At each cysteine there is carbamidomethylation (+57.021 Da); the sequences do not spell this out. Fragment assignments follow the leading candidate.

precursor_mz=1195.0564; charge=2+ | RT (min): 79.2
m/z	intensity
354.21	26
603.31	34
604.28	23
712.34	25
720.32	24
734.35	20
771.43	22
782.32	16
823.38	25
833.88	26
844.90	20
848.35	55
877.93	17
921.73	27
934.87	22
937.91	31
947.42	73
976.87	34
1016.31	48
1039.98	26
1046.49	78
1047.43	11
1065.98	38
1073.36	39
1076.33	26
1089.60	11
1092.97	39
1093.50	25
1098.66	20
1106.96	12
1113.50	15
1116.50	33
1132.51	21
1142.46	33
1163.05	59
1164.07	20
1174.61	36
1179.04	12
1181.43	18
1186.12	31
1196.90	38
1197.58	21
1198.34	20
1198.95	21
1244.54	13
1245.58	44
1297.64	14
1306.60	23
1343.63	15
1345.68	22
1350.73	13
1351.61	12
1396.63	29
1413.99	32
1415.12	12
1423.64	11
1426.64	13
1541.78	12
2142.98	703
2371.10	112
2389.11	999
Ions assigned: 604.28 y5, 734.35 b6, 848.35 y7, 947.42 y8, 1046.49 y9, 1244.54 b10, 1343.63 b11, 1345.68 y12, 1541.78 b13, 2142.98 y18, 2389.11 precursor
Suggested sequence: FVPFDQM[Oxidation]YSLVVVEDNNSNR, probability 0.90
Formula: C105H157N27O35S | Mass error: -3.1 ppm | Observed mass: 2388.098 Da | Residues the ladder does not order: F1-V2, P3-Q6, M7-Y8, S9-L10, E14-D15, N16-R20

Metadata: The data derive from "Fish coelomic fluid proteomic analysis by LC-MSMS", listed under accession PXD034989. Digestion: trypsin. Spectra were acquired on timsTOF Pro.